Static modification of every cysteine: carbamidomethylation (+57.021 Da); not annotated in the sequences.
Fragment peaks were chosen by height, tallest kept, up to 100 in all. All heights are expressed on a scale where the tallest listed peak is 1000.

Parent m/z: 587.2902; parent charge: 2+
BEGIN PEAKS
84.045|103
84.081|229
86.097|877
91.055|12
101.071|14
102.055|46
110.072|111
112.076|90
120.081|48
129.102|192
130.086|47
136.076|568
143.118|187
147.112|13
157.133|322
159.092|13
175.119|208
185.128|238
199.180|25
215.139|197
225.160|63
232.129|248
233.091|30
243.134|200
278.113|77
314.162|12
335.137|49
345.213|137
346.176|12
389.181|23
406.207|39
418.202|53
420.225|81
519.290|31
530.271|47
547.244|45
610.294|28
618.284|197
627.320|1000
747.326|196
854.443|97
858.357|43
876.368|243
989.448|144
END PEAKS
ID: ALLEEAENER 0.99
Elemental formula: C48H80N14O20 | Theoretical neutral mass: 1172.5673 Da | Share of listed intensity explained: 41% | Bond coverage: 7 of 9 | Neutral mass: 1172.566 Da | Residues whose order the peaks leave open: A1-L2, N8-E9
Fragment assignments: 84.045 -> Imm-E-H2O; 86.097 -> Imm-L/I; 102.055 -> Imm-E; 157.133 -> a2; 175.119 -> y1; 185.128 -> b2; 418.202 -> y3; 547.244 -> y4; 618.284 -> y5; 747.326 -> y6; 858.357 -> y7-H2O; 876.368 -> y7; 989.448 -> y8

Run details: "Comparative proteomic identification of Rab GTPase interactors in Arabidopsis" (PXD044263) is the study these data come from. The material is from Arabidopsis thaliana. The sample: strain: Col-0; material: roots; treatment: naphthyl acetic acid; dose: 5 µM; time: 3 days after treatment (17 days growth); medium: 0.3x Murashige and Skoog, 1% sucrose, liquid; extract: anti-GFP co-immunoprecipitation of crosslinked microsomes. Protease for the digest: trypsin. Data were collected on Q Exactive.